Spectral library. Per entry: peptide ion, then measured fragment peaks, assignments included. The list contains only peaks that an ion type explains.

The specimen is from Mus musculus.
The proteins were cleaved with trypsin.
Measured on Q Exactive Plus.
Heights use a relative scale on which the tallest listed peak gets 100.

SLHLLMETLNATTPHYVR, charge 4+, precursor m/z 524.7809
158.093 25 y1-NH3 | 173.093 4 int(AT) | 173.128 12 a2
175.119 29 y1 | 183.112 4 b2-H2O | 185.093 13 int(TT-H2O)
186.087 20 int(NA) | 187.144 28 int(TL-CO) | 197.129 4 int(TL-H2O)
201.123 14 b2 | 203.103 5 int(TT) | 215.139 9 int(TL)
228.135 4 int(LN) | 235.118 13 int(PH) | 251.150 14 int(LH)
274.187 5 y2 | 287.659 6 y4(2+) | 320.170 5 b3-H2O
336.185 13 y5(2+) | 338.182 33 b3 | 437.250 29 y3
451.267 46 b4 | 536.356 10 a5 | 564.352 34 b5
574.311 14 y4 | 671.362 100 y5 | 695.391 15 b6
772.410 30 y6 | 824.437 18 b7 | 873.462 33 y7
907.470 15 b8-H2O | 925.482 15 b8 | 944.492 13 y8
Certainty: confident